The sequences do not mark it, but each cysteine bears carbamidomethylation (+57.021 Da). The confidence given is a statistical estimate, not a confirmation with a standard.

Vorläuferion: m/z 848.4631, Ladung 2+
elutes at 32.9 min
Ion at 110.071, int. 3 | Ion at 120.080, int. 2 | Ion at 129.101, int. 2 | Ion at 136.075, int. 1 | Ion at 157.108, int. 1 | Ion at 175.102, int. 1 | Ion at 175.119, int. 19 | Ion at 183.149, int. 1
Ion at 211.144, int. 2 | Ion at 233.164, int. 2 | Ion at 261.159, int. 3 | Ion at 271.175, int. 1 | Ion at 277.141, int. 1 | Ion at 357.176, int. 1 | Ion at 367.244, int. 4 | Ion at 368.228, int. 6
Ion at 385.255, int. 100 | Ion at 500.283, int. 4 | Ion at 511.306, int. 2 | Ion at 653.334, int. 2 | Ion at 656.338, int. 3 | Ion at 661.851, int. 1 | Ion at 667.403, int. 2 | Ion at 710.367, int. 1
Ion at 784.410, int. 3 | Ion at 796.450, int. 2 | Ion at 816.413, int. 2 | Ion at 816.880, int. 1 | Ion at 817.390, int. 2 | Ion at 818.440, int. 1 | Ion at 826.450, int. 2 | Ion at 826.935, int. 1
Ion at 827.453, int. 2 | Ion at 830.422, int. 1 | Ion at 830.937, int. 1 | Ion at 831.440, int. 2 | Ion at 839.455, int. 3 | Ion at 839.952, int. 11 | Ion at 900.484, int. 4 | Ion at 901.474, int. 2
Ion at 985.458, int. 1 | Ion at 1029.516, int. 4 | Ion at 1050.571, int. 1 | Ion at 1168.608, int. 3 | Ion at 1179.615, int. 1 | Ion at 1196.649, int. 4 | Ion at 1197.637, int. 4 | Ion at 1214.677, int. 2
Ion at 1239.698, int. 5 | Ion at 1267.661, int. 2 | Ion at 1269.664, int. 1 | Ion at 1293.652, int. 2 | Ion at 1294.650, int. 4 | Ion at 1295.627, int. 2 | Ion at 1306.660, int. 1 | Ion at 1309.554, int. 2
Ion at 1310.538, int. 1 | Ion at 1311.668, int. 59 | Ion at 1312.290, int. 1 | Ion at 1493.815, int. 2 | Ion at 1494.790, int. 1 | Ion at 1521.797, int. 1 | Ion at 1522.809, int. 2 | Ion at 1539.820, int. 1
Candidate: FLLHREGITEDPLR
Reliability: firm, 99%
Calculated monoisotopic mass: 1694.9104 Da
Cleavages seen: 8 of 13
Neutral mass: 1694.912 Da
Peak identities: 175.119 (y1+); 385.255 (y3+); 500.283 (y4+); 900.484 (y8+); 1029.516 (y9+); 661.851 (y11++); 261.159 (b2+); 511.306 (b4+); 667.403 (b5+); 796.450 (b6+); 1196.649 (b10+); 1311.668 (b11+); 656.338 (b11++); 1521.797 (b13+); 157.108 (y1-H2O+); 271.175 (y2-NH3+); 367.244 (y3-H2O+); 368.228 (y3-NH3+); 1168.608 (y10-NH3+); 653.334 (y11-NH3++); 1050.571 (b9-NH3+); 1179.615 (b10-NH3+); 1293.652 (b11-H2O+); 1294.650 (b11-NH3+); 233.164 (a2+); 1493.815 (a13+); 839.455 (p-H2O++); 839.952 (p-NH3++); 183.149 (internal PL-CO); 211.144 (internal PL); 110.071 (H immonium); 120.080 (F immonium)

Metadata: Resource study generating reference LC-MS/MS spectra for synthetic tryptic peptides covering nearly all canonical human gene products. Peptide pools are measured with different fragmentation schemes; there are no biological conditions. Conditions of this sample: run type: standard. Ions fragmented via HCD. These are synthetic peptides, not a digest.